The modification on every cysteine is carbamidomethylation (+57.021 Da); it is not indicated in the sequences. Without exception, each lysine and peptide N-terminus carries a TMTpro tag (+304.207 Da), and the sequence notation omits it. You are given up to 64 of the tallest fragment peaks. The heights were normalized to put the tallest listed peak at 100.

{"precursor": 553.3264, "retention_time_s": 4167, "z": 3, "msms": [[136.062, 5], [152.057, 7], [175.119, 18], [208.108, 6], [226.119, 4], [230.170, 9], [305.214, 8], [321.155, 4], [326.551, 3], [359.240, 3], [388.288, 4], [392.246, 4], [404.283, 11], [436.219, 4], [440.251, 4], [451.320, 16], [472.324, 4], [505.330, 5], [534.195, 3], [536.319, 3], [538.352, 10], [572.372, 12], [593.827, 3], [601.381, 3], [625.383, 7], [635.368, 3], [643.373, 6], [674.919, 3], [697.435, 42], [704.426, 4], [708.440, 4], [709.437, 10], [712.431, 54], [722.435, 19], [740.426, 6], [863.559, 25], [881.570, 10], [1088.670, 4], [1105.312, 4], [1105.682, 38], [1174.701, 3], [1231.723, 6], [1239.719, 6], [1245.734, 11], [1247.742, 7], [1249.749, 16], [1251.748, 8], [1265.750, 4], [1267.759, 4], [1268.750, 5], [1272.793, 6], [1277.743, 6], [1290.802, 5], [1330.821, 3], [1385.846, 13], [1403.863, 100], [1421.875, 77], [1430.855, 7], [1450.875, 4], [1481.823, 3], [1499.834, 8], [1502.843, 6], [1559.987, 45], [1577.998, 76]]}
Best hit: GKS(+79.97)PQLALR
Assignment confidence: fairly confident
Calculated mass: 1656.9573 Da; Share of listed intensity explained: 14%; Cleavages seen: 4 of 8; Protein's organism: Mus musculus; Neutral mass: 1656.957 Da; Residues whose order the peaks leave open: G1-S3, P4-Q5, A7-L8
Peak labels:
y1	175.119
intact tag	305.214
y3	359.240
y4	472.324
b5(2+)	593.827
b6-98(2+)	601.381
y6	697.435
b3-98	863.559
b5-98	1088.670
b7-98	1272.793

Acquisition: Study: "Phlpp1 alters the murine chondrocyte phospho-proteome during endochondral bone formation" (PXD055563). Source organism: Mus musculus. Experimental condition: material: chondrocytes; extract: phosphopeptide enriched (Fe-NTA); fraction: 06. Enzyme: trypsin. Measured on Orbitrap Fusion Lumos.